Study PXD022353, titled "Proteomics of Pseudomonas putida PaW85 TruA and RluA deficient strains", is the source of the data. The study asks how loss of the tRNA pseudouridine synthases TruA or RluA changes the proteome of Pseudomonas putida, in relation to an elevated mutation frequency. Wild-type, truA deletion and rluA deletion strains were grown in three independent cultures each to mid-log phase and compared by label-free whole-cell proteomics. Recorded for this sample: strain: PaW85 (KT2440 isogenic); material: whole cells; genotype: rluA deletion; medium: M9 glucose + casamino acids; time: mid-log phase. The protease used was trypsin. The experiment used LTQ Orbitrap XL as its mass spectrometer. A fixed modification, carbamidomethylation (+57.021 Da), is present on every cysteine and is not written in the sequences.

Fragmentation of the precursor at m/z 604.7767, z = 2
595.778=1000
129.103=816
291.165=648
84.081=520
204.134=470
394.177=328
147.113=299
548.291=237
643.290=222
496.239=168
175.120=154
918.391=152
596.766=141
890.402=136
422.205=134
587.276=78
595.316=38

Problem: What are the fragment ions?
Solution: y1 +K at 147.113 | y2 +G at 204.134 | y3 +S at 291.165 | y4 +M at 422.205 | b5 at 643.290 | b7(2+) +SG at 394.177 | b8 +M at 918.391 | y1-H2O at 129.103 | imm K-NH3 at 84.081

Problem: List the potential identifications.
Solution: YRDAHSGMSGK [99%]

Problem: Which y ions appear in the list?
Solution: y1, y2, y3 and y4.

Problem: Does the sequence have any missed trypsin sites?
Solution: Yes: after R2 (1 in all).